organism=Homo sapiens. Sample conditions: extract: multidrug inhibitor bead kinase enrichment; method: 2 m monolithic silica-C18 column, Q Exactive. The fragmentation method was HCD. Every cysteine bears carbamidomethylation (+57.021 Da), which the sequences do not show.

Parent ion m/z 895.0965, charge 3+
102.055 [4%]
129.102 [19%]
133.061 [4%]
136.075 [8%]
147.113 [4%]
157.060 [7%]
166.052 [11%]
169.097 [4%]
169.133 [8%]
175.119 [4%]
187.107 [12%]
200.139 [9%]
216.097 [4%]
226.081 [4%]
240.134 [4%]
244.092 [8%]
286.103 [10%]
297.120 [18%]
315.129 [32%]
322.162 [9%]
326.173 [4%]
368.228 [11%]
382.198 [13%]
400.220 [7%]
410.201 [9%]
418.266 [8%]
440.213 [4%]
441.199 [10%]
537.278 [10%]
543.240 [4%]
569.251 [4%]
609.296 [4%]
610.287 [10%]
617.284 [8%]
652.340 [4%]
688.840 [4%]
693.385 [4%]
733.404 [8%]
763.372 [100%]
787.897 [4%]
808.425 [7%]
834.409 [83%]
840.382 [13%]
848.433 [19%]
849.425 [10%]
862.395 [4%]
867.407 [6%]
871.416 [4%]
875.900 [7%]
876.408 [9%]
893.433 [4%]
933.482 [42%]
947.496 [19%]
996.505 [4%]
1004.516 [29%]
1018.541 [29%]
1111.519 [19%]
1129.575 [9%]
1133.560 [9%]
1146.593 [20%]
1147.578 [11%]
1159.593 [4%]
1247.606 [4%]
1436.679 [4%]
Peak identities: 175.119 -> y1, 537.278 -> y4, 763.372 -> y6, 834.409 -> y7, 933.482 -> y8, 1004.516 -> y9, 1133.560 -> y10, 1247.606 -> y11, 543.240 -> b6, 996.505 -> b10, 1111.519 -> b11, 1436.679 -> b14, 840.382 -> b16²⁺, 875.900 -> b17²⁺, 157.060 -> b2-H2O, 286.103 -> b3-H2O, 440.213 -> b9-H2O²⁺, 867.407 -> b17-NH3²⁺, 169.097 -> internal PA, 200.139 -> internal AK, 216.097 -> internal TN, 226.081 -> internal EN-H2O, 240.134 -> internal PAA, 244.092 -> internal EN, 297.120 -> internal NEA-H2O, 315.129 -> internal NEA, 326.173 -> internal PEV, 368.228 -> internal PAAK, 441.199 -> internal PEVD, 102.055 -> imm. E, 876.408 -> b17²⁺ iso1
Best match: SSEPAAKPEVDPVENEAVAPEFTNR (prob. 0.90)
Chemical formula: C115H179N31O43 | Error: -3.6 ppm | Matched intensity: 62% | Cleavages seen: 11 of 24 | Source protein: Large ribosomal subunit protein uL18m (MRPL18, Q9H0U6) | Taxon: Homo sapiens | Residues the ladder does not order: S1-A6, K7-V10, P12-E14, P20-E21, F22-N24